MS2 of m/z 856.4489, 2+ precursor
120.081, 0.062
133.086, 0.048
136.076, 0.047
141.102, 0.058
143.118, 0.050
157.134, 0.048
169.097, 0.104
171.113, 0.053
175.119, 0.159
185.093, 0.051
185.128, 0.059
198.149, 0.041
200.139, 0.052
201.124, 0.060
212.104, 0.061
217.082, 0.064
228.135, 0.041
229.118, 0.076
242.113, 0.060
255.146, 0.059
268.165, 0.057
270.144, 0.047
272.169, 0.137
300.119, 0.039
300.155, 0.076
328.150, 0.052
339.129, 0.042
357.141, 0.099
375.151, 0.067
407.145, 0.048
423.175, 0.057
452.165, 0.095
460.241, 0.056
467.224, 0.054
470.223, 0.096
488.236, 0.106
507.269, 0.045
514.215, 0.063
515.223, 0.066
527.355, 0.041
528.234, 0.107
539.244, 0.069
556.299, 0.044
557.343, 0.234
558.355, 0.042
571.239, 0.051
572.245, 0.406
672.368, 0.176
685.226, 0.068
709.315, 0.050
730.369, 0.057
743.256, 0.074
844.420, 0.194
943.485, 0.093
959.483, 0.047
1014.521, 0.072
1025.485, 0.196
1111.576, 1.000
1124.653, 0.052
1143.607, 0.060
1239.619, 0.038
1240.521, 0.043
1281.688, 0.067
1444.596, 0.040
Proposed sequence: IDTTGLPAVGDDATIPR, 99%
Molecular formula: C73H122N20O27
Calculated monoisotopic mass: 1710.8788 Da
Intensity explained: 53%
Cleavages seen: 11 of 16
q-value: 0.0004
Taxon: Mycolicibacterium smegmatis
Observed mass: 1710.883 Da
Labelled peaks: 1111.576 y11, 557.343 y5, 844.420 y8, 672.368 y6, 175.119 y1, 272.169 y2, 488.236 b5, 169.097 internal-PA, 470.223 b5-H2O, 943.485 y9, 229.118 b2, 1014.521 y10, 375.151 internal-DTTG, 1281.688 y13, 217.082 internal-DT, 201.124 a2, 255.146 y2-NH3, 141.102 internal-PA-CO, 268.165 internal-GLP, 460.241 a5, 171.113 internal-GL, 143.118 internal-GL-CO, 556.299 y11^2, 228.135 internal-AVG

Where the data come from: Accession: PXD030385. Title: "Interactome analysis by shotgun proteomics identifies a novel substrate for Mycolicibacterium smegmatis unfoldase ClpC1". Sampled organism(s): Mycolicibacterium smegmatis MC2 155. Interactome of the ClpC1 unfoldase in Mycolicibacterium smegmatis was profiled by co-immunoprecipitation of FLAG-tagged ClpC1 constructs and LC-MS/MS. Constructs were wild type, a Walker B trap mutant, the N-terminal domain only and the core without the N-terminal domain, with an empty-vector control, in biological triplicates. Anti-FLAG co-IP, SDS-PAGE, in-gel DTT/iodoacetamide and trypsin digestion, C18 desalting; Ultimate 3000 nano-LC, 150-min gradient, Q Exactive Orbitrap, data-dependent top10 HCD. Sample details: strain: MC2155; treatment: anti-FLAG co-immunoprecipitation. The peptides come from proteins digested with trypsin. The instrument was Q Exactive.